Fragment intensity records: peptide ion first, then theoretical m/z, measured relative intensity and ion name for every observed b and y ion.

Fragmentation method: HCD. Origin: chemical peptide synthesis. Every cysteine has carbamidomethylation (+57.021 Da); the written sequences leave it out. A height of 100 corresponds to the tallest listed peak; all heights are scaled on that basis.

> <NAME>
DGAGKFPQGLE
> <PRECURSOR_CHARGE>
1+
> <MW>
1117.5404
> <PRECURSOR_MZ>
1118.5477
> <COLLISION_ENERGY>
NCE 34
| m/z | I(rel) | Ion |
| ----- | ----- | ----- |
| 148.0604 | 4 | y_1 |
| 173.0557 | 3 | b_2 |
| 244.0928 | 9 | b_3 |
| 261.1445 | 2 | y_2 |
| 301.1143 | 11 | b_4 |
| 429.2092 | 23 | b_5 |
| 446.2245 | 7 | y_4 |
| 543.2773 | 100 | y_5 |
| 576.2776 | 76 | b_6 |
| 673.3304 | 5 | b_7 |
| 690.3457 | 27 | y_6 |
| 801.3890 | 5 | b_8 |
| 818.4407 | 4 | y_7 |
| 858.4105 | 3 | b_9 |
| 875.4622 | 4 | y_8 |
| 946.4993 | 1 | y_9 |
| 971.4945 | 7 | b_10 |
| 1003.5208 | 5 | y_10 |

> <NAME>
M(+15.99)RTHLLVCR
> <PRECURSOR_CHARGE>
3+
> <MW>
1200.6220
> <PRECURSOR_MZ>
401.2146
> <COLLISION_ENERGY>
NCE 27
| m/z | I(rel) | Ion |
| ----- | ----- | ----- |
| 175.1190 | 11 | y_1 |
| 217.6126 | 1 | y_3^2+ |
| 271.6288 | 31 | b_4^2+ |
| 274.1547 | 2 | y_4^2+ |
| 304.1438 | 1 | b_2 |
| 328.1709 | 21 | b_5^2+ |
| 330.6967 | 3 | y_5^2+ |
| 335.1496 | 15 | y_2 |
| 384.7129 | 7 | b_6^2+ |
| 399.2262 | 2 | y_6^2+ |
| 405.1915 | 2 | b_3 |
| 434.2180 | 75 | y_3 |
| 449.7500 | 1 | y_7^2+ |
| 514.2625 | 4 | b_8^2+ |
| 542.2504 | 72 | b_4 |
| 547.3021 | 100 | y_4 |
| 655.3344 | 9 | b_5 |
| 660.3862 | 23 | y_5 |
| 768.4185 | 1 | b_6 |

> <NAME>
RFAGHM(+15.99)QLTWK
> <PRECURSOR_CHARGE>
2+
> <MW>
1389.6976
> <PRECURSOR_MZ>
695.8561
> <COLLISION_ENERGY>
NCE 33
| m/z | I(rel) | Ion |
| ----- | ----- | ----- |
| 147.1128 | 58 | y_1 |
| 285.1508 | 9 | b_5^2+ |
| 333.1921 | 100 | y_2 |
| 358.6685 | 25 | b_6^2+ |
| 422.6978 | 87 | b_7^2+ |
| 434.2398 | 64 | y_3 |
| 479.2398 | 63 | b_8^2+ |
| 529.7637 | 48 | b_9^2+ |
| 547.3239 | 14 | y_4 |
| 569.2943 | 36 | b_5 |
| 617.8055 | 24 | y_10^2+ |
| 622.8033 | 12 | b_10^2+ |
| 716.3297 | 13 | b_6 |
| 844.3882 | 10 | b_7 |
| 957.4724 | 24 | b_8 |
| 1058.5200 | 42 | b_9 |
| 1244.5994 | 16 | b_10 |

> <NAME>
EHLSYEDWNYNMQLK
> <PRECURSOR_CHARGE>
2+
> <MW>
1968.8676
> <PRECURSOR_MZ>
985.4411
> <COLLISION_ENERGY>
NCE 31
| m/z | I(rel) | Ion |
| ----- | ----- | ----- |
| 147.1128 | 12 | y_1 |
| 260.1969 | 16 | y_2 |
| 267.1088 | 100 | b_2 |
| 380.1928 | 58 | b_3 |
| 388.2554 | 15 | y_3 |
| 467.2249 | 9 | b_4 |
| 519.2960 | 13 | y_4 |
| 630.2882 | 3 | b_5 |
| 633.3389 | 13 | y_5 |
| 796.4022 | 9 | y_6 |
| 874.3577 | 5 | b_7 |
| 910.4451 | 15 | y_7 |
| 1096.5244 | 15 | y_8 |
| 1211.5514 | 13 | y_9 |
| 1340.5940 | 16 | y_10 |
| 1590.6893 | 11 | y_12 |
| 1703.7734 | 4 | y_13 |

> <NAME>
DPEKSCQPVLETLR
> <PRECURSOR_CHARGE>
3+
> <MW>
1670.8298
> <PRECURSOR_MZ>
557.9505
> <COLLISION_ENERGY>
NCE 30
| m/z | I(rel) | Ion |
| ----- | ----- | ----- |
| 175.1190 | 13 | y_1 |
| 213.0870 | 5 | b_2 |
| 288.2030 | 3 | y_2 |
| 316.1923 | 3 | y_5^2+ |
| 342.1296 | 5 | b_3 |
| 359.1472 | 2 | b_6^2+ |
| 389.2507 | 12 | y_3 |
| 414.2529 | 17 | y_7^2+ |
| 423.1765 | 12 | b_7^2+ |
| 470.2245 | 3 | b_4 |
| 471.7029 | 11 | b_8^2+ |
| 518.2933 | 31 | y_4 |
| 521.2371 | 4 | b_9^2+ |
| 558.2975 | 55 | y_9^2+ |
| 631.3774 | 100 | y_5 |
| 665.8610 | 3 | y_11^2+ |
| 717.2872 | 5 | b_6 |
| 730.4457 | 17 | y_6 |
| 827.4985 | 48 | y_7 |
| 845.3458 | 25 | b_7 |
| 1041.4669 | 2 | b_9 |
| 1202.6198 | 1 | y_10 |

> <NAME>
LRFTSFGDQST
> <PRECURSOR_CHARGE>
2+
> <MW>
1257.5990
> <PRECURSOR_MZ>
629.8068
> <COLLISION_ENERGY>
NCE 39
| m/z | I(rel) | Ion |
| ----- | ----- | ----- |
| 120.0655 | 40 | y_1 |
| 207.0975 | 22 | y_2 |
| 270.1924 | 19 | b_2 |
| 303.1739 | 1 | b_5^2+ |
| 335.1561 | 1 | y_3 |
| 376.7081 | 1 | b_6^2+ |
| 405.2189 | 1 | b_7^2+ |
| 417.2609 | 5 | b_3 |
| 462.7323 | 1 | b_8^2+ |
| 518.3085 | 13 | b_4 |
| 605.3406 | 35 | b_5 |
| 752.4090 | 20 | b_6 |
| 809.4304 | 27 | b_7 |
| 924.4574 | 100 | b_8 |
| 1052.5160 | 10 | b_9 |
| 1139.5480 | 1 | b_10 |

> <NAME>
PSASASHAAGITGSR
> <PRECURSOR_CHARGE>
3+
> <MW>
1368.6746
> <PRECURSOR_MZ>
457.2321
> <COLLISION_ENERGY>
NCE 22
| m/z | I(rel) | Ion |
| ----- | ----- | ----- |
| 175.1190 | 3 | y_1 |
| 185.0921 | 17 | b_2 |
| 210.6137 | 1 | y_4^2+ |
| 256.1292 | 3 | b_3 |
| 262.1510 | 1 | y_2 |
| 319.1725 | 4 | y_3 |
| 319.6483 | 36 | b_7^2+ |
| 331.1850 | 1 | y_7^2+ |
| 343.1612 | 1 | b_4 |
| 355.1668 | 48 | b_8^2+ |
| 366.7036 | 2 | y_8^2+ |
| 390.6854 | 31 | b_9^2+ |
| 419.1961 | 15 | b_10^2+ |
| 420.2201 | 17 | y_4 |
| 435.2330 | 7 | y_9^2+ |
| 475.7382 | 6 | b_11^2+ |
| 478.7491 | 3 | y_10^2+ |
| 501.2303 | 3 | b_6 |
| 514.2676 | 4 | y_11^2+ |
| 526.2620 | 3 | b_12^2+ |
| 533.3042 | 4 | y_5 |
| 557.7836 | 21 | y_12^2+ |
| 590.3256 | 29 | y_6 |
| 593.3022 | 58 | y_13^2+ |
| 636.8182 | 100 | y_14^2+ |
| 638.2892 | 2 | b_7 |
| 661.3628 | 32 | y_7 |
| 732.3999 | 17 | y_8 |
| 837.3849 | 2 | b_10 |
| 869.4588 | 2 | y_9 |

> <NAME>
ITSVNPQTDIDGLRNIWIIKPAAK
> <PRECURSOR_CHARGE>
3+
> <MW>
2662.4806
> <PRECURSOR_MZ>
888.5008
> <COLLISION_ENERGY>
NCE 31
| m/z | I(rel) | Ion |
| ----- | ----- | ----- |
| 147.1128 | 5 | y_1 |
| 215.1390 | 25 | b_2 |
| 218.1499 | 5 | y_2 |
| 289.1870 | 2 | y_3 |
| 302.1711 | 7 | b_3 |
| 386.2398 | 70 | y_4 |
| 401.2395 | 5 | b_4 |
| 514.3348 | 15 | y_5 |
| 515.2824 | 13 | b_5 |
| 627.4188 | 7 | y_6 |
| 740.4615 | 15 | y_13^2+ |
| 797.9750 | 6 | y_14^2+ |
| 854.5170 | 6 | y_15^2+ |
| 912.0305 | 8 | y_16^2+ |
| 926.5822 | 5 | y_8 |
| 962.5544 | 12 | y_17^2+ |
| 1026.5836 | 7 | y_18^2+ |
| 1069.5524 | 9 | b_10 |
| 1075.1100 | 100 | y_19^2+ |
| 1132.1315 | 40 | y_20^2+ |
| 1181.6656 | 5 | y_21^2+ |
| 1225.1818 | 16 | y_22^2+ |
| 1275.7056 | 5 | y_23^2+ |
| 1479.9158 | 4 | y_13 |

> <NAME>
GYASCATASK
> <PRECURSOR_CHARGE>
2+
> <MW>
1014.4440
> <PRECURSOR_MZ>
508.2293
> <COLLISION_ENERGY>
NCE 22
| m/z | I(rel) | Ion |
| ----- | ----- | ----- |
| 147.1128 | 2 | y_1 |
| 221.0921 | 72 | b_2 |
| 234.1448 | 5 | y_2 |
| 292.1292 | 31 | b_3 |
| 305.1819 | 6 | y_3 |
| 362.6683 | 3 | y_7^2+ |
| 379.1612 | 8 | b_4 |
| 398.1869 | 36 | y_8^2+ |
| 406.2296 | 7 | y_4 |
| 477.2667 | 7 | y_5 |
| 479.7186 | 5 | y_9^2+ |
| 637.2974 | 20 | y_6 |
| 711.2767 | 2 | b_7 |
| 724.3294 | 72 | y_7 |
| 795.3665 | 100 | y_8 |
| 869.3458 | 2 | b_9 |

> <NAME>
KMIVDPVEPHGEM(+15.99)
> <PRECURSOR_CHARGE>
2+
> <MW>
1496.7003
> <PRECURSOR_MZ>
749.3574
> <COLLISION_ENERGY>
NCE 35
| m/z | I(rel) | Ion |
| ----- | ----- | ----- |
| 166.0532 | 34 | y_1 |
| 260.1427 | 23 | b_2 |
| 352.1173 | 9 | y_3 |
| 373.2268 | 31 | b_3 |
| 456.2000 | 4 | y_8^2+ |
| 472.2952 | 17 | b_4 |
| 489.1762 | 25 | y_4 |
| 513.7135 | 2 | y_9^2+ |
| 573.8024 | 2 | b_10^2+ |
| 586.2290 | 100 | y_5 |
| 587.3221 | 27 | b_5 |
| 602.3132 | 2 | b_11^2+ |
| 715.2715 | 10 | y_6 |
| 783.4433 | 4 | b_7 |
| 814.3400 | 4 | y_7 |
| 911.3928 | 48 | y_8 |
| 1026.4197 | 10 | y_9 |
| 1125.4882 | 8 | y_10 |
| 1146.5975 | 3 | b_10 |
| 1238.5721 | 4 | y_11 |

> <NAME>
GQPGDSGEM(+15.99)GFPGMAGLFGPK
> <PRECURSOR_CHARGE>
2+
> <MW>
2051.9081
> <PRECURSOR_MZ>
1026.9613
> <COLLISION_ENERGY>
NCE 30
| m/z | I(rel) | Ion |
| ----- | ----- | ----- |
| 147.1128 | 1 | y_1 |
| 186.0873 | 10 | b_2 |
| 244.1656 | 10 | y_2 |
| 283.1401 | 1 | b_3 |
| 301.1870 | 19 | y_3 |
| 448.2554 | 17 | y_4 |
| 542.2205 | 1 | b_6 |
| 561.3395 | 2 | y_5 |
| 599.2420 | 1 | b_7 |
| 618.3610 | 13 | y_6 |
| 689.3981 | 10 | y_7 |
| 728.2845 | 1 | b_8 |
| 820.4386 | 3 | y_8 |
| 877.4600 | 6 | y_9 |
| 934.4213 | 69 | y_19^2+ |
| 974.5128 | 100 | y_10 |
| 1079.4098 | 1 | b_11 |
| 1121.5812 | 9 | y_11 |
| 1178.6027 | 17 | y_12 |
| 1325.6381 | 5 | y_13 |
| 1511.7021 | 4 | y_15 |
| 1598.7341 | 1 | y_16 |

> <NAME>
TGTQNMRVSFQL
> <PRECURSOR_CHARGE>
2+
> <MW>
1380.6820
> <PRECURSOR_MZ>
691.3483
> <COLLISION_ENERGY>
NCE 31
| m/z | I(rel) | Ion |
| ----- | ----- | ----- |
| 132.1019 | 14 | y_1 |
| 159.0764 | 28 | b_2 |
| 260.1241 | 18 | b_3 |
| 260.1605 | 43 | y_2 |
| 388.1827 | 7 | b_4 |
| 395.1872 | 7 | b_7^2+ |
| 407.2289 | 10 | y_3 |
| 444.7214 | 5 | b_8^2+ |
| 488.2375 | 18 | b_9^2+ |
| 494.2609 | 6 | y_4 |
| 502.2256 | 8 | b_5 |
| 561.7717 | 23 | b_10^2+ |
| 593.3293 | 3 | y_5 |
| 612.3137 | 6 | y_10^2+ |
| 625.8010 | 14 | b_11^2+ |
| 633.2661 | 5 | b_6 |
| 749.4304 | 29 | y_6 |
| 789.3672 | 31 | b_7 |
| 880.4709 | 29 | y_7 |
| 888.4356 | 30 | b_8 |
| 975.4677 | 48 | b_9 |
| 994.5139 | 59 | y_8 |
| 1122.5360 | 100 | b_10 |
| 1223.6201 | 7 | y_10 |
| 1250.5946 | 10 | b_11 |
| 1280.6416 | 2 | y_11 |

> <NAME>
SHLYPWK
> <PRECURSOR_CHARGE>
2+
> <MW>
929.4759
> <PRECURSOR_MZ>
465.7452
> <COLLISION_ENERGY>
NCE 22
| m/z | I(rel) | Ion |
| ----- | ----- | ----- |
| 147.1128 | 21 | y_1 |
| 225.0982 | 100 | b_2 |
| 333.1921 | 6 | y_2 |
| 338.1823 | 39 | b_3 |
| 392.6925 | 2 | b_6^2+ |
| 422.2292 | 38 | y_6^2+ |
| 430.2449 | 42 | y_3 |
| 501.2456 | 26 | b_4 |
| 593.3082 | 43 | y_4 |
| 598.2984 | 8 | b_5 |
| 706.3923 | 92 | y_5 |
| 784.3777 | 21 | b_6 |
| 843.4512 | 1 | y_6 |

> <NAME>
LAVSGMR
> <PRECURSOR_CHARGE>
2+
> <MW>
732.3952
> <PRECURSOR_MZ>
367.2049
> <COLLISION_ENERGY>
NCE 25
| m/z | I(rel) | Ion |
| ----- | ----- | ----- |
| 175.1190 | 21 | y_1 |
| 185.1284 | 35 | b_2 |
| 363.1809 | 7 | y_3 |
| 450.2129 | 60 | y_4 |
| 549.2814 | 100 | y_5 |
| 620.3185 | 57 | y_6 |